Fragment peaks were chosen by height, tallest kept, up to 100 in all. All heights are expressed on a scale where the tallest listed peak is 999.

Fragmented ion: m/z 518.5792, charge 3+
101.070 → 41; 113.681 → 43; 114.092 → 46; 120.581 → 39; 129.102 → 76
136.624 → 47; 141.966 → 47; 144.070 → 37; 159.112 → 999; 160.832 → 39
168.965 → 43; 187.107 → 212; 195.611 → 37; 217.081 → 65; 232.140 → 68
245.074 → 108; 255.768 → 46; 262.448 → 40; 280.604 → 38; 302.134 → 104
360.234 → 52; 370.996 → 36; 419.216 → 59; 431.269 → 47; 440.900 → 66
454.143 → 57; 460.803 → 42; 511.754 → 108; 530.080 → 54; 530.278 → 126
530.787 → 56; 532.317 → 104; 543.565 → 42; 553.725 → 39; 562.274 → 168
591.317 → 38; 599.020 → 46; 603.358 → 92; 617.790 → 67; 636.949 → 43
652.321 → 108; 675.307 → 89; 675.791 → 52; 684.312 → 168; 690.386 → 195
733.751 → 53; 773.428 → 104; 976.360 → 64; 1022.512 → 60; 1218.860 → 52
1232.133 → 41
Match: SVDETGQM[+15.9949]SATAKGR
Reliability: 99%
Elemental formula: C60H104N20O26S | Calculated mass: 1552.7151 Da | Share of listed intensity explained: 69% | From protein: Retinol-binding protein 4 (RBP4, P02753) | Location: 64-78 | Neutral mass: 1552.716 Da | Residues the ladder does not order: S1-V2, G6-Q7, G14-R15
Identified fragments: 159.112: a2, 187.107: b2, 690.386: y7, 562.274: y11 2+, 684.312: y13 2+, 530.278: y11-CH4SO 2+, 245.074: int(DE), 511.754: y10 2+, 302.134: b3, 773.428: y8-CH4SO, 532.317: y5, 603.358: y6, 675.307: y13-H2O 2+, 232.140: y2, 617.790: y12-H2O 2+, 217.081: int(DE-CO), 1022.512: y10, 419.216: y8 2+, 675.791: y13-NH3 2+, 360.234: y3, 431.269: y4, 101.070: imm Q

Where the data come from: Sample: Homo sapiens. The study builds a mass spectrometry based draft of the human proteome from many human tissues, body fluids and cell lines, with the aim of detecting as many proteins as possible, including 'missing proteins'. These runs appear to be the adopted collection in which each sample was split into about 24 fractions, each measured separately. Ion dissociation was performed by HCD.